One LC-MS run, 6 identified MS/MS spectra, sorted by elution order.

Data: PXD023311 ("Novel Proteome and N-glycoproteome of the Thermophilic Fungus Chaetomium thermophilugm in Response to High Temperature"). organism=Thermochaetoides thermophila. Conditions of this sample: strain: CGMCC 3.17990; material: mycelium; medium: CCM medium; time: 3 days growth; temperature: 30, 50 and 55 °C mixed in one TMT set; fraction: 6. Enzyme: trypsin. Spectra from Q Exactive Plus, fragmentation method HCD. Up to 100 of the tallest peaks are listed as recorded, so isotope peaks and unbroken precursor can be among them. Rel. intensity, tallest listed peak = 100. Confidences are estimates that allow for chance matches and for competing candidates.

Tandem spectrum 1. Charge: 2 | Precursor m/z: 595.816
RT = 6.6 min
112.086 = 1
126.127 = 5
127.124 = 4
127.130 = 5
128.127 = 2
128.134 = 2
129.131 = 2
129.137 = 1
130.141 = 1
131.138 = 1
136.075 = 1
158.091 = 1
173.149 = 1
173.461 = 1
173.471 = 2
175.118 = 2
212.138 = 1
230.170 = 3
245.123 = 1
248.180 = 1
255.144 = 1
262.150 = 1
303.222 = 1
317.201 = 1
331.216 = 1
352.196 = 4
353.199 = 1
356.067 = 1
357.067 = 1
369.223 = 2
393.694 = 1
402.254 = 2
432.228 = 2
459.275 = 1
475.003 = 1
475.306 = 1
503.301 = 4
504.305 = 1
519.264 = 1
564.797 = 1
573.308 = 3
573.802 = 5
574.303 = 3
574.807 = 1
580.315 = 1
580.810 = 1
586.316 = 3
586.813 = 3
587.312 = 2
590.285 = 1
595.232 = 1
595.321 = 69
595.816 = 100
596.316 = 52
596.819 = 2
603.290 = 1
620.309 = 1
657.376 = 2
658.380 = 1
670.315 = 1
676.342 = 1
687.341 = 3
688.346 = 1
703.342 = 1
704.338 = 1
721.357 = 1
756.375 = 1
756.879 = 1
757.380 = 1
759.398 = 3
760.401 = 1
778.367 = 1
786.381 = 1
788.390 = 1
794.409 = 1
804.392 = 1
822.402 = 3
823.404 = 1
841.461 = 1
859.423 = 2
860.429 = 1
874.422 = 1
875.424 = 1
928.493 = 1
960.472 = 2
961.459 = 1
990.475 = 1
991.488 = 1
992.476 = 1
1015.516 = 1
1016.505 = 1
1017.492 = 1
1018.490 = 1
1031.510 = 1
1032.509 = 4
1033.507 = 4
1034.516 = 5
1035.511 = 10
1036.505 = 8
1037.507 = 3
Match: (+229.16)-SDSTTTPPR (secure)
Calculated mass: 1189.6142 Da; Intensity explained: 54%; Backbone bonds with an ion: 7 of 8; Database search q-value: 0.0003; Protein: MICOS complex subunit MIC10 (CTHT_0022940, G0S4I4); Protein's organism: Chaetomium thermophilum; Residues the ladder does not order: none
Ion assignments: y(1) = 175.118; y(3) = 369.223; y(7) = 759.398; y(8) = 874.422; b(1) = 317.201; b(2) = 432.228; b(3) = 519.264; b(4) = 620.309; b(5) = 721.357; b(6) = 822.402; b(8) = 1016.505; y(1)-NH3 = 158.091; y(2)-NH3 = 255.144; y(3)-NH3 = 352.196; b(5)-H2O = 703.342; b(6)-H2O = 804.392; a(6) = 794.409; prec²⁺ = 595.816; imm(R-NH3) = 112.086; cleaved tag = 230.170; reporter = 126.127; reporter = 127.124; reporter = 127.130; reporter = 128.127; reporter = 128.134; reporter = 129.131; reporter = 129.137; reporter = 130.141; reporter = 131.138; y(3)-NH3 13C = 353.199; prec²⁺ 13C = 596.316; prec²⁺ 13C2 = 596.819; y(7) 13C = 760.401; b(6) 13C = 823.404; y(8) 13C = 875.424

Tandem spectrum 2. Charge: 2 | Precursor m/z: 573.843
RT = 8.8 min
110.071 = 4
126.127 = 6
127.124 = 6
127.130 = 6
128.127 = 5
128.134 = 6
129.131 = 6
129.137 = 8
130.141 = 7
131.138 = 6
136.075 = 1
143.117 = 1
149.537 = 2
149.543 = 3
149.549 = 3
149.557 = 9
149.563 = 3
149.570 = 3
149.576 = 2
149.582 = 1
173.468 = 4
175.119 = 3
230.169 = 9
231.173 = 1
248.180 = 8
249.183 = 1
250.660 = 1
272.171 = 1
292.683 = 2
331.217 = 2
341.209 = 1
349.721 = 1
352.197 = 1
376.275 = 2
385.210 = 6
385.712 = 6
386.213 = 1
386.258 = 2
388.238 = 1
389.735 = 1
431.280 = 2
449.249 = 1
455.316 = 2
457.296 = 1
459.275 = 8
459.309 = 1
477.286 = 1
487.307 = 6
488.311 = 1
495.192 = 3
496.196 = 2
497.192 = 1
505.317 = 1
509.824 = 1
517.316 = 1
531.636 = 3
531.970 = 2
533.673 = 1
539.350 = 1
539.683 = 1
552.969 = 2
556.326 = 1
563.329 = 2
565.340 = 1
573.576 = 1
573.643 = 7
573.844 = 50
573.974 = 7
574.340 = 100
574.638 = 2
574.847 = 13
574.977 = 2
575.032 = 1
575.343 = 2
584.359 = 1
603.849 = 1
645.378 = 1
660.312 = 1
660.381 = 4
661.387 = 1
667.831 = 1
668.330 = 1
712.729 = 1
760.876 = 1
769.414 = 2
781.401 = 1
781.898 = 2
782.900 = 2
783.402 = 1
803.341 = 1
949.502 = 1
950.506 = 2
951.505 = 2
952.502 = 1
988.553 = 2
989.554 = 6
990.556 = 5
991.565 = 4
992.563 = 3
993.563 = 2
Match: (+42.01)-SK(+229.16)PPPPPR (probable)
Calculated mass: 1145.6760 Da; Intensity explained: 34%; Backbone bonds with an ion: 6 of 7; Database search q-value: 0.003; Protein: Uncharacterized protein (CTHT_0022180, G0S413); Protein's organism: Chaetomium thermophilum; Residues the ladder does not order: S1-K2
Ion assignments: y(1) = 175.119; y(2) = 272.171; y(5) = 563.329; y(6) = 660.381; b(2) = 487.307; b(3) = 584.359; b(4)²⁺ = 341.209; b(5)²⁺ = 389.735; y(3)-NH3 = 352.197; y(4)-NH3 = 449.249; a(2) = 459.309; prec²⁺ = 573.844; cleaved tag = 230.169; reporter = 126.127; reporter = 127.124; reporter = 127.130; reporter = 128.127; reporter = 128.134; reporter = 129.131; reporter = 129.137; reporter = 130.141; reporter = 131.138; cleaved tag 13C = 231.173; b(2) 13C = 488.311; y(6) 13C = 661.387

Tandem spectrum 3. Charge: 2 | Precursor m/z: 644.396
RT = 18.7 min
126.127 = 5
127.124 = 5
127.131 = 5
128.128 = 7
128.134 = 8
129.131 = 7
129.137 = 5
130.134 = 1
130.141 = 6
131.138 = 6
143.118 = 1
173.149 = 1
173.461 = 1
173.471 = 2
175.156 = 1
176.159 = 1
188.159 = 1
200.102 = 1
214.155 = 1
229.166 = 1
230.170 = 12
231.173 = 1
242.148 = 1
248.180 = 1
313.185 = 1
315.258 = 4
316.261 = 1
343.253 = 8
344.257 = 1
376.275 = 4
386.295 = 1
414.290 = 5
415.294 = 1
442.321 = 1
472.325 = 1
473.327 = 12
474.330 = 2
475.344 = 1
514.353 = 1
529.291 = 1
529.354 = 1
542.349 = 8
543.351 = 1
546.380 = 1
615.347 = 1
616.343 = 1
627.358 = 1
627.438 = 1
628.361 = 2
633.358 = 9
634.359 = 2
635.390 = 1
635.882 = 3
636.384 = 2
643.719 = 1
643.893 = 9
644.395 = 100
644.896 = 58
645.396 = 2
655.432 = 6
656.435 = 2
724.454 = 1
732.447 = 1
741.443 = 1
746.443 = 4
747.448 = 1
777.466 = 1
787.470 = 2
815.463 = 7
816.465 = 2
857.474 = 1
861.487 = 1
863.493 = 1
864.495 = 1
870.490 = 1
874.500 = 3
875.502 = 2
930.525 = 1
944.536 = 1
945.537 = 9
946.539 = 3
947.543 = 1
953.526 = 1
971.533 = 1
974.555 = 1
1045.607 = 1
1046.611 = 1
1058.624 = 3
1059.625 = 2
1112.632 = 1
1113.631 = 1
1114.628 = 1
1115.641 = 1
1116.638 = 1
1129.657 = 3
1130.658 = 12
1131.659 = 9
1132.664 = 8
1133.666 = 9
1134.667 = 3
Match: (+229.16)-LAQIC(+57.02)PK(+229.16) (secure)
Calculated mass: 1286.7786 Da; Intensity explained: 79%; Backbone bonds with an ion: 6 of 6; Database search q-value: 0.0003; Protein: 3-hydroxybutyryl-CoA dehydrogenase-like protein (CTHT_0029120, G0S824); Protein's organism: Chaetomium thermophilum; Residues the ladder does not order: none
Ion assignments: y(1) = 376.275; y(2) = 473.327; y(3) = 633.358; y(4) = 746.443; y(5) = 874.500; y(6) = 945.537; b(1) = 343.253; b(2) = 414.290; b(3) = 542.349; b(4) = 655.432; b(5) = 815.463; y(3)-H2O = 615.347; y(5)-NH3 = 857.474; a(1) = 315.258; a(2) = 386.295; a(3) = 514.353; a(4) = 627.438; a(5) = 787.470; prec-H2O²⁺ = 635.390; prec-NH3²⁺ = 635.882; prec²⁺ = 644.395; int(AQ) = 200.102; int(QI-CO) = 214.155; int(QI) = 242.148; int(AQI) = 313.185; cleaved tag = 230.170; reporter = 126.127; reporter = 127.124; reporter = 127.131; reporter = 128.128; reporter = 128.134; reporter = 129.131; reporter = 129.137; reporter = 130.134; reporter = 130.141; reporter = 131.138; cleaved tag 13C = 231.173; a(1) 13C = 316.261; b(1) 13C = 344.257; b(2) 13C = 415.294; y(2) 13C = 474.330; b(3) 13C = 543.351; y(3) 13C = 634.359; prec-NH3²⁺ 13C = 636.384; prec²⁺ 13C = 644.896; prec²⁺ 13C2 = 645.396; b(4) 13C = 656.435; y(4) 13C = 747.448; b(5) 13C = 816.465; y(5) 13C = 875.502; y(6) 13C = 946.539; y(6) 13C2 = 947.543

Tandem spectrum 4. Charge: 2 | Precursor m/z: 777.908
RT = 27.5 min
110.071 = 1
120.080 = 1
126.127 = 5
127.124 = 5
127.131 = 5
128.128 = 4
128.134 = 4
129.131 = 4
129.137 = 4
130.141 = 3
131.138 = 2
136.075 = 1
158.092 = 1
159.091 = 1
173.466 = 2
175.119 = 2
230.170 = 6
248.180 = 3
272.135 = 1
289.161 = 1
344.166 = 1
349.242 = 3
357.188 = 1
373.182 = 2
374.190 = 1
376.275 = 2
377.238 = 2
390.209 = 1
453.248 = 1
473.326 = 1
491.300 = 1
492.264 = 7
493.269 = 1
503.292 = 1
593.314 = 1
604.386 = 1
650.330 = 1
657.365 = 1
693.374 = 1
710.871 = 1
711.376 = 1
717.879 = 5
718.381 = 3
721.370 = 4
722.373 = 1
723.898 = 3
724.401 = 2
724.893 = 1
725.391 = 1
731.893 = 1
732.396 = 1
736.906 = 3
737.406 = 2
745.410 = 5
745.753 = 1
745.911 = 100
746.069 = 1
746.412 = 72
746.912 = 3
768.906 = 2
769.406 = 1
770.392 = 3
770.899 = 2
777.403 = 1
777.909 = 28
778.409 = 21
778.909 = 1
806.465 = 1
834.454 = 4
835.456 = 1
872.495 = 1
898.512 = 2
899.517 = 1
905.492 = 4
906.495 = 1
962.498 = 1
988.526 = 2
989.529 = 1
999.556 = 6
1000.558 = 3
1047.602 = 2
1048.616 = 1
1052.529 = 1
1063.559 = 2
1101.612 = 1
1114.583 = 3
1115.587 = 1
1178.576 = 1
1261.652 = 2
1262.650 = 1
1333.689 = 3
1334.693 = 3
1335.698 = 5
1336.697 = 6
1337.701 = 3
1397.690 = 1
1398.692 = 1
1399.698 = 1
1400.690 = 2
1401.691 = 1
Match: (+229.16)-FDTGALAM(+15.99)ITGGR (secure)
Calculated mass: 1553.8075 Da; Intensity explained: 81%; Backbone bonds with an ion: 11 of 12; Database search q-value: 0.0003; Protein: 40S ribosomal protein S4 (CTHT_0012920, G0S1A6); Protein's organism: Chaetomium thermophilum; Residues the ladder does not order: none
Ion assignments: y(1) = 175.119; y(3) = 289.161; y(4) = 390.209; y(5) = 503.292; y(9)²⁺ = 453.248; y(10) = 962.498; y(11) = 1063.559; y(12) = 1178.576; b(1) = 377.238; b(2) = 492.264; b(3) = 593.314; b(4) = 650.330; b(5) = 721.370; b(6) = 834.454; b(7) = 905.492; b(8) = 1052.529; y(1)-NH3 = 158.092; y(3)-NH3 = 272.135; y(4)-NH3 = 373.182; y(7)-CH4SO = 657.365; y(10)-CH4SO = 898.512; y(11)-CH4SO = 999.556; y(12)-CH4SO = 1114.583; b(8)-CH4SO = 988.526; b(9)-CH4SO = 1101.612; a(1) = 349.242; a(5) = 693.374; a(6) = 806.465; prec-CH4SO²⁺ = 745.911; prec-H2O²⁺ = 768.906; prec²⁺ = 777.909; imm(F) = 120.080; cleaved tag = 230.170; reporter = 126.127; reporter = 127.124; reporter = 127.131; reporter = 128.128; reporter = 128.134; reporter = 129.131; reporter = 129.137; reporter = 130.141; reporter = 131.138; b(2) 13C = 493.269; b(5) 13C = 722.373; prec-CH4SO²⁺ 13C = 746.412; prec-CH4SO²⁺ 13C2 = 746.912; prec-H2O²⁺ 13C = 769.406; prec²⁺ 13C = 778.409; prec²⁺ 13C2 = 778.909; b(6) 13C = 835.456; y(10)-CH4SO 13C = 899.517; b(7) 13C = 906.495; b(8)-CH4SO 13C = 989.529; y(11)-CH4SO 13C = 1000.558; y(12)-CH4SO 13C = 1115.587

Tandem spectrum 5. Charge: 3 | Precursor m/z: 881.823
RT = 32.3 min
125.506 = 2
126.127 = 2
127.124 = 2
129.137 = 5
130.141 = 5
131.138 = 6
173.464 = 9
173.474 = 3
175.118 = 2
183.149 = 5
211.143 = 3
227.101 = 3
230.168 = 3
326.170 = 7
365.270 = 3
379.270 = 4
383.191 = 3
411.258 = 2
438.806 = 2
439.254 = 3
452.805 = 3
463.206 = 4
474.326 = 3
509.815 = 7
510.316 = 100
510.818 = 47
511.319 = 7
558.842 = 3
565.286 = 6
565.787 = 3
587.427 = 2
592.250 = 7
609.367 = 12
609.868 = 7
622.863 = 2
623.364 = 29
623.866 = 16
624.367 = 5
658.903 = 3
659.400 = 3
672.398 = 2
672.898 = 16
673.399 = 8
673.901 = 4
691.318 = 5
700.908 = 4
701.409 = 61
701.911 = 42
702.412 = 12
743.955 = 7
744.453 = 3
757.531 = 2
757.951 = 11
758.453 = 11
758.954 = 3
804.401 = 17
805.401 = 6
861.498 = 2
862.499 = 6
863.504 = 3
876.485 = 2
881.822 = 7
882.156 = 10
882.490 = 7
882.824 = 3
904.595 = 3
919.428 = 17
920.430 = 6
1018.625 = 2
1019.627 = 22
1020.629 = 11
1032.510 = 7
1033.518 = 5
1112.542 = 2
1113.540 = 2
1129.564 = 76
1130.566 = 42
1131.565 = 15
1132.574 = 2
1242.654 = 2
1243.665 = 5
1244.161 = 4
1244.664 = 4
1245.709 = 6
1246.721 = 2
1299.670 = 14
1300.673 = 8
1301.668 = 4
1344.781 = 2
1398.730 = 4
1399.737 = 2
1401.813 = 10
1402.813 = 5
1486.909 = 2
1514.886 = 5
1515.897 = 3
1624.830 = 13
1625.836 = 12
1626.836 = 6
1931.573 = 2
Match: (+229.16)-K(+229.16)GLFDPEVGIPLDLVEQC(+57.02)R (secure)
Calculated mass: 2642.4508 Da; Intensity explained: 88%; Backbone bonds with an ion: 16 of 18; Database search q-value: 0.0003; Protein: AB hydrolase-1 domain-containing protein (CTHT_0024670, G0S5L4); Protein's organism: Chaetomium thermophilum; Residues the ladder does not order: G2-L3, Q17-C18
Ion assignments: y(1) = 175.118; y(3) = 463.206; y(4) = 592.250; y(5) = 691.318; y(6) = 804.401; y(7) = 919.428; y(8) = 1032.510; y(9) = 1129.564; y(9)²⁺ = 565.286; y(10) = 1242.654; y(11) = 1299.670; y(12) = 1398.730; y(14) = 1624.830; b(1) = 587.427; b(3) = 757.531; b(3)²⁺ = 379.270; b(4) = 904.595; b(4)²⁺ = 452.805; b(5) = 1019.627; b(5)²⁺ = 510.316; b(6)²⁺ = 558.842; b(7)²⁺ = 623.364; b(8) = 1344.781; b(8)²⁺ = 672.898; b(9) = 1401.813; b(9)²⁺ = 701.409; b(10) = 1514.886; b(10)²⁺ = 757.951; y(9)-NH3 = 1112.542; a(10) = 1486.909; prec³⁺ = 881.822; int(IP-CO) = 183.149; int(IP) = 211.143; int(PE) = 227.101; int(PEV) = 326.170; int(PEVG) = 383.191; int(IPLD) = 439.254; cleaved tag = 230.168; reporter = 126.127; reporter = 127.124; reporter = 129.137; reporter = 130.141; reporter = 131.138; b(5)²⁺ 13C = 510.818; b(5)²⁺ 13C2 = 511.319; y(9)²⁺ 13C = 565.787; b(7)²⁺ 13C = 623.866; b(7)²⁺ 13C2 = 624.367; b(8)²⁺ 13C = 673.399; b(8)²⁺ 13C2 = 673.901; b(9)²⁺ 13C = 701.911; b(9)²⁺ 13C2 = 702.412; b(10)²⁺ 13C = 758.453; b(10)²⁺ 13C2 = 758.954; y(6) 13C = 805.401; prec³⁺ 13C = 882.156; prec³⁺ 13C2 = 882.490; prec³⁺ 13C3 = 882.824; y(7) 13C = 920.430; b(5) 13C = 1020.629; y(8) 13C = 1033.518; y(9)-NH3 13C = 1113.540; y(9) 13C = 1130.566; y(9) 13C2 = 1131.565; y(9) 13C3 = 1132.574; y(11) 13C = 1300.673; y(11) 13C2 = 1301.668; y(12) 13C = 1399.737; b(9) 13C = 1402.813; b(10) 13C = 1515.897; y(14) 13C = 1625.836; y(14) 13C2 = 1626.836

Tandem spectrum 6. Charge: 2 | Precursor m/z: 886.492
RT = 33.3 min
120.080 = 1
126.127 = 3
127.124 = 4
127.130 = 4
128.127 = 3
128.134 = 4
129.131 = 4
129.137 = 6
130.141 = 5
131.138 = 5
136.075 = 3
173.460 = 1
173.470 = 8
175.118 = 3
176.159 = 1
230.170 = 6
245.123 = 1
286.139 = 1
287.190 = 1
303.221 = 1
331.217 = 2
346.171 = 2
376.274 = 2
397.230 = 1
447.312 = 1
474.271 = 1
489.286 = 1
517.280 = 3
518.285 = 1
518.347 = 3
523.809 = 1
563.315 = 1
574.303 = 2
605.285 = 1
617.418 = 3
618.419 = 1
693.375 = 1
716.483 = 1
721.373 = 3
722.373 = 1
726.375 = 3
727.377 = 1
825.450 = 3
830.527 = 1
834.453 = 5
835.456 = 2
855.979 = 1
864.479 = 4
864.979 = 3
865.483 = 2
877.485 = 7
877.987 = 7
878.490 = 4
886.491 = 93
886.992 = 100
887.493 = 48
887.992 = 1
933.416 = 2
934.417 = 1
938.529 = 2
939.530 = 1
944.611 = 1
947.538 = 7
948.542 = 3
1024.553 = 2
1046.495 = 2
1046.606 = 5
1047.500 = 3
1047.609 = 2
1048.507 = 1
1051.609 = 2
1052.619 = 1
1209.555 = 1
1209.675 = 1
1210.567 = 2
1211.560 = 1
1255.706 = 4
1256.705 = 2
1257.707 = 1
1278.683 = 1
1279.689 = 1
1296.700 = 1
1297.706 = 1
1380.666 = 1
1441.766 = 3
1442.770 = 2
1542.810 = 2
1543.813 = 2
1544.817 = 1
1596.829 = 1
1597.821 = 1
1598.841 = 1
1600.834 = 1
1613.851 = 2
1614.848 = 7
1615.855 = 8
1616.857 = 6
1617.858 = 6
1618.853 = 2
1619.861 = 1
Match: (+229.16)-TGEGFLLVYSITSR (secure)
Calculated mass: 1770.9719 Da; Intensity explained: 80%; Backbone bonds with an ion: 10 of 13; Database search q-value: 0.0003; Protein: Ras-like protein (CTHT_0039070, G0S3W0); Protein's organism: Chaetomium thermophilum; Residues the ladder does not order: G2-E3, I11-S13
Ion assignments: y(1) = 175.118; y(5) = 563.315; y(6) = 726.375; y(7) = 825.450; y(8) = 938.529; y(9) = 1051.609; y(11) = 1255.706; y(13) = 1441.766; b(1) = 331.217; b(3) = 517.280; b(4) = 574.303; b(5) = 721.373; b(6) = 834.453; b(7) = 947.538; b(8) = 1046.606; b(9) = 1209.675; b(10) = 1296.700; y(2)-NH3 = 245.123; y(3)-NH3 = 346.171; b(10)-H2O = 1278.683; a(1) = 303.221; a(3) = 489.286; a(5) = 693.375; prec-H2O²⁺ = 877.485; prec²⁺ = 886.491; imm(F) = 120.080; imm(Y) = 136.075; cleaved tag = 230.170; reporter = 126.127; reporter = 127.124; reporter = 127.130; reporter = 128.127; reporter = 128.134; reporter = 129.131; reporter = 129.137; reporter = 130.141; reporter = 131.138; b(3) 13C = 518.285; b(5) 13C = 722.373; y(6) 13C = 727.377; b(6) 13C = 835.456; prec-H2O²⁺ 13C = 877.987; prec-H2O²⁺ 13C2 = 878.490; prec²⁺ 13C = 886.992; prec²⁺ 13C2 = 887.493; prec²⁺ 13C3 = 887.992; y(8) 13C = 939.530; b(7) 13C = 948.542; b(8) 13C = 1047.609; y(9) 13C = 1052.619; y(11) 13C = 1256.705; y(11) 13C2 = 1257.707; b(10)-H2O 13C = 1279.689; b(10) 13C = 1297.706; y(13) 13C = 1442.770